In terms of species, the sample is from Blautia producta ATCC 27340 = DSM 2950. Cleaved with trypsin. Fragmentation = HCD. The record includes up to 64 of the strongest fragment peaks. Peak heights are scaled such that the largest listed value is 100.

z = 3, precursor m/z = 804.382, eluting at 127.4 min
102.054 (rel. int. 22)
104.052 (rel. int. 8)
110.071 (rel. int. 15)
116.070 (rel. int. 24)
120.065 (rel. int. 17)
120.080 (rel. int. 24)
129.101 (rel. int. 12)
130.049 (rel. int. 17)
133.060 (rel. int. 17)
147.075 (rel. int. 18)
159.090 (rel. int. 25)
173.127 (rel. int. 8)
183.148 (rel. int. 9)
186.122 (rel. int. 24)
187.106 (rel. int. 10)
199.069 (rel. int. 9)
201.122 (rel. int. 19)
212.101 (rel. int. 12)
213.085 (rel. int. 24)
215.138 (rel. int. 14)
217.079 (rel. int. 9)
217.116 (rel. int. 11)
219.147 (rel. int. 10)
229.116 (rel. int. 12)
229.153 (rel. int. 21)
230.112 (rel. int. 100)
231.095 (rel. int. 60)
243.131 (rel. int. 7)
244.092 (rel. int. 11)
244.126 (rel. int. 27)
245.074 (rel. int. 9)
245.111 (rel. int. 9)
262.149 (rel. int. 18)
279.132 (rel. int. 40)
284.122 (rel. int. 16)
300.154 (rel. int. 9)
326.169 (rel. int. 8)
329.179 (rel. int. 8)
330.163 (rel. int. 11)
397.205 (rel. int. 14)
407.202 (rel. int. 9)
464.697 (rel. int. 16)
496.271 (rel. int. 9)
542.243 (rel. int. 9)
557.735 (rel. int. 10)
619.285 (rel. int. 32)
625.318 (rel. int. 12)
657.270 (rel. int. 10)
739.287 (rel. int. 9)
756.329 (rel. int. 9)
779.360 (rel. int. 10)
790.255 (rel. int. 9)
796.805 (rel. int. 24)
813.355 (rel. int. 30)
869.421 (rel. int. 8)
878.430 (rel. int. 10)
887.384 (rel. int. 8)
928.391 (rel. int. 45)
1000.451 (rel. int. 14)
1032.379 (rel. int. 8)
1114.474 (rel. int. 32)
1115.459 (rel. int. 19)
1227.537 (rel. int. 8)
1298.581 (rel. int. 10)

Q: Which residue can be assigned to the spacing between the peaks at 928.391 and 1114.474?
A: They sit 186.083 apart, and that matches tryptophan (W) (residue mass 186.079).

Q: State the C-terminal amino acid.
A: R, that is, arginine.

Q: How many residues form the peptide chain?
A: It has 21 residues.

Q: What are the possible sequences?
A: {"LPDSELDVMLALWN(+0.98)GHPDMTR": "98%"}

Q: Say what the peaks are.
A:
102.054,imm E
104.052,imm M
110.071,imm H
159.090,imm W
183.148,a2
326.169,b3
330.163,int(SEL)
407.202,y3
464.697,y8²⁺
542.243,b5
557.735,y9²⁺
619.285,y5
657.270,int(PDSELD)
756.329,y6
813.355,y7
869.421,b8
928.391,y8
1000.451,b9
1114.474,y9
1227.537,y10
1298.581,y11